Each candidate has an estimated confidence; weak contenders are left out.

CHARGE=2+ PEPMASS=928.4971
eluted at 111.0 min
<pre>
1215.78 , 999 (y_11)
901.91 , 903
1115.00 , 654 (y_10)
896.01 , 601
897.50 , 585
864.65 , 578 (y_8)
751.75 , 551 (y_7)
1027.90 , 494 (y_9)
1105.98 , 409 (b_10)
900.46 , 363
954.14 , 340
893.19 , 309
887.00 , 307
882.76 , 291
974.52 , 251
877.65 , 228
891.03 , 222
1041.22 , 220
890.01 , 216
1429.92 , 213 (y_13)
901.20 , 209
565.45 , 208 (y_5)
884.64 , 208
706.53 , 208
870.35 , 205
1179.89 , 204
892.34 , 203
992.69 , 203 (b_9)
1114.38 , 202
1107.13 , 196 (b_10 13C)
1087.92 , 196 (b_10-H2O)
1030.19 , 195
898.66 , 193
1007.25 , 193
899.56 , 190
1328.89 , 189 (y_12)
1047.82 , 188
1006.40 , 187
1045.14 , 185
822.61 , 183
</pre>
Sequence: LALETLTSYLSVETSTK (near certain, 99%)
Precursor mass error: -1.6 ppm | Bonds covered: 8 of 16 | Organism: Gallus gallus | Order not shown by the fragments: L1-E4, S11-V12, E13-K17

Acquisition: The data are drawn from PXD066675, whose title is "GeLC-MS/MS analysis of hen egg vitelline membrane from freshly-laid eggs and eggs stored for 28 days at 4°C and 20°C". Taxon: Gallus gallus. Experimental condition: strain: Lohmann Tradition laying hens; material: egg vitelline membrane; time: 0 days (freshly laid); treatment: none (freshly laid). The digesting enzyme was trypsin. The peptides were measured on LTQ Orbitrap Velos. Fragments were measured at unit resolution, so match them within 0.5 m/z.